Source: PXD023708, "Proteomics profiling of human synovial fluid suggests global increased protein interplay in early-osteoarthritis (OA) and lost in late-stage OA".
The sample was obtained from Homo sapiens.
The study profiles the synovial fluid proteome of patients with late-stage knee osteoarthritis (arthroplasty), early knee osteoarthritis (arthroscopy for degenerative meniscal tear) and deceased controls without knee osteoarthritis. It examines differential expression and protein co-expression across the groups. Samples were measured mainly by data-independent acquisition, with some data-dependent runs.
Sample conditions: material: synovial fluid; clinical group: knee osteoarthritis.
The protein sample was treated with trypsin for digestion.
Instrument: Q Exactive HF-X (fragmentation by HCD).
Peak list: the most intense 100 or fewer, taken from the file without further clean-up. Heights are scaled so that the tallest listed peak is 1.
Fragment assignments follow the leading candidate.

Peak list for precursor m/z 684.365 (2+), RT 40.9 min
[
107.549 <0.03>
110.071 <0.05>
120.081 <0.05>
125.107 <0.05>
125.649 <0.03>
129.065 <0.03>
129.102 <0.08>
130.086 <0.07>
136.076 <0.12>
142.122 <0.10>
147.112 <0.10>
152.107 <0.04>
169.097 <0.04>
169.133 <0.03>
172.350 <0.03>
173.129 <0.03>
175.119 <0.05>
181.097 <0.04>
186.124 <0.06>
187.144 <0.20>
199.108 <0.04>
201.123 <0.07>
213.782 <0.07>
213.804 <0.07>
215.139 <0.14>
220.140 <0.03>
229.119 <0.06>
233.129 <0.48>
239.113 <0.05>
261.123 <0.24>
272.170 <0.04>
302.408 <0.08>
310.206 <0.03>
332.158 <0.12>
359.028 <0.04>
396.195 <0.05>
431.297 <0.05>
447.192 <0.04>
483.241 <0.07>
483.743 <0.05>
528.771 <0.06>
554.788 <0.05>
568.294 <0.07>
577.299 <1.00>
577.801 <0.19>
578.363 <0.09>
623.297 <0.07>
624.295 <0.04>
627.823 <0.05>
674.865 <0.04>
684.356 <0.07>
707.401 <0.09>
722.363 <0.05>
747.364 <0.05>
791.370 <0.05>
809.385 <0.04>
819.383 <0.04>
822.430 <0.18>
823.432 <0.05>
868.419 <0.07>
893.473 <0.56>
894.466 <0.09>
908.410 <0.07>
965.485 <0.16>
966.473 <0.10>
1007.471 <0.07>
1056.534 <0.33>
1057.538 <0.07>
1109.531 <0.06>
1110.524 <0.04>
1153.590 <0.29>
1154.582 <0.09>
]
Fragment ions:
  147.112 y1 +K
  431.297 y3 +K(cam)V
  578.363 y4 +F
  707.401 y5 +E
  822.430 y6 +D
  893.473 y7 +A
  1056.534 y8 +Y
  528.771 y8++
  1153.590 y9 +P
  577.299 y9++
  627.823 y10++ +T
  215.139 b2 +LT
  129.102 y1-H2O
  130.086 y1-NH3
  568.294 y9-H2O++
  187.144 a2
  181.097 int(TP-H2O)
  199.108 int(TP)
  233.129 int(PY-CO)
  261.123 int(PY)
  332.158 int(PYA)
  120.081 immonium F
  136.076 immonium Y
  577.801 y9++ iso1
  823.432 y6 iso1
  1057.538 y8 iso1
Sequence: LTPYADEFK(cam)VK - medium, 75%